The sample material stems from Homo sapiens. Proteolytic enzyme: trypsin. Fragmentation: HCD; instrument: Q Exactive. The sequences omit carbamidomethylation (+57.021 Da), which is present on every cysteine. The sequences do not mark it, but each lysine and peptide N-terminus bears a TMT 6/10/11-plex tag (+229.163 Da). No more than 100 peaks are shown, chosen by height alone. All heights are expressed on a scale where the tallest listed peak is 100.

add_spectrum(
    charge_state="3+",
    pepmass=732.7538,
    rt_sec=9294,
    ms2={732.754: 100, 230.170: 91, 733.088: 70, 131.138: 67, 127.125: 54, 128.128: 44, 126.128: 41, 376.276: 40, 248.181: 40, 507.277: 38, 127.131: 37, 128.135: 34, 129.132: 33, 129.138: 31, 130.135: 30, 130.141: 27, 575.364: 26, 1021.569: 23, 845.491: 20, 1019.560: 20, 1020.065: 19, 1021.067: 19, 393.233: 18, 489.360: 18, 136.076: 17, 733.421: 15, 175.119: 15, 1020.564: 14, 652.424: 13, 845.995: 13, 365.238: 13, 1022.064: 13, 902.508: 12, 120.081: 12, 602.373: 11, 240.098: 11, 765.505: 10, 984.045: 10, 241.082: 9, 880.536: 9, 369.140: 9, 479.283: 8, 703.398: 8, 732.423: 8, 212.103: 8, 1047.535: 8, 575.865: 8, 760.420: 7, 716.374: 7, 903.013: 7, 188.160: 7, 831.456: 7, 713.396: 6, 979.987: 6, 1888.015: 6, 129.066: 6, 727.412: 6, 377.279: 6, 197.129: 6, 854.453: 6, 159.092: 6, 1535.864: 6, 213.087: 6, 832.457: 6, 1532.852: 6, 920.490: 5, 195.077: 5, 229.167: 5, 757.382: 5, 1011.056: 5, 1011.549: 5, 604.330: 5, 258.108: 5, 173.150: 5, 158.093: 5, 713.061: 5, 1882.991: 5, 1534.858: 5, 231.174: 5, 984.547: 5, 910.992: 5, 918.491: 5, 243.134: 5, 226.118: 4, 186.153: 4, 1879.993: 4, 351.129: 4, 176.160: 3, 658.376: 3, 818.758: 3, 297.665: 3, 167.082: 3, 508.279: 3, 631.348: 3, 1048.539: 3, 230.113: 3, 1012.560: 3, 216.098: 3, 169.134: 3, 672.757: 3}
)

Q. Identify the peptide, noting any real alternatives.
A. {"YNPVGASELRDLYLK": 0.99}

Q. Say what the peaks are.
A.
376.276 → y1
489.360 → y2
652.424 → y3
765.505 → y4
880.536 → y5
575.364 → y7++
845.491 → y13++
902.508 → y14++
393.233 → b1
507.277 → b2
604.330 → b3
703.398 → b4
760.420 → b5
831.456 → b6
918.491 → b7
1047.535 → b8
716.374 → b11++
854.453 → b13++
910.992 → b14++
365.238 → a1
479.283 → a2
732.423 → a5
732.754 → prec+++
129.066 → int GA
169.134 → int PV-CO
197.129 → int PV
212.103 → int NP
216.098 → int GAS
243.134 → int EL
136.076 → Imm-Y
230.170 → intact tag
126.128 → reporter
127.125 → reporter
127.131 → reporter
128.128 → reporter
128.135 → reporter
129.132 → reporter
129.138 → reporter
130.135 → reporter
130.141 → reporter
131.138 → reporter
231.174 → intact tag isotope
377.279 → y1 isotope
508.279 → b2 isotope
575.865 → y7++ isotope
733.088 → prec+++ isotope
733.421 → prec+++ 2nd isotope
832.457 → b6 isotope
845.995 → y13++ isotope
903.013 → y14++ isotope
1048.539 → b8 isotope

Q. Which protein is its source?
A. AMP deaminase 1 (AMPD1, P23109), residues 379 to 393 (shared; other genes: 1).

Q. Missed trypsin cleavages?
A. 1 missed: after R10.